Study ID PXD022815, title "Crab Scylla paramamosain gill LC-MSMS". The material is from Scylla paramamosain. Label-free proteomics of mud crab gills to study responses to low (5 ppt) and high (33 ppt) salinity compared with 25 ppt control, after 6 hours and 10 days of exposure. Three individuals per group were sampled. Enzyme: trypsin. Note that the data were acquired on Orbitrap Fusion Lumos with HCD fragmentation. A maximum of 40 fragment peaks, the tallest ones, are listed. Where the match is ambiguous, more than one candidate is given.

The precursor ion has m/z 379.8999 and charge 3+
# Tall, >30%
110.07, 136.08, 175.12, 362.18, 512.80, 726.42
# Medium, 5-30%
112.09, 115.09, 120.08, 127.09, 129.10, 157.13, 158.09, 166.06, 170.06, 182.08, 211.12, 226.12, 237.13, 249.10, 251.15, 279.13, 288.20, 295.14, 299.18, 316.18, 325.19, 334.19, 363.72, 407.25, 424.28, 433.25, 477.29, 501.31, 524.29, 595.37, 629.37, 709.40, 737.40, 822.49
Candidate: LAARPQVNLR [99%]
Chemical formula: C49H88N18O13 | Theoretical neutral mass: 1136.6778 Da | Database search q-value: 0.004 | Protein match: Fascin-like domain-containing protein (O3P69_000769, A0AAW0USL0) | Position in protein: 273-282 | Protein's organism: Scylla paramamosain | Termini: one end was not made by the enzyme | Order not fixed by the main ion series: A3-R4, V7-N8
Annotation: {"immonium R-NH3": 112.09, "a2": 157.13, "y1-NH3": 158.09, "y1": 175.12, "y2": 288.20, "int. AAR": 299.18, "int. PQV": 325.19, "y6++": 363.72, "y7-NH3++": 433.25, "y8++": 477.29, "y4": 501.31, "y9++": 512.80, "y5": 629.37, "y6-NH3": 709.40, "y6": 726.42}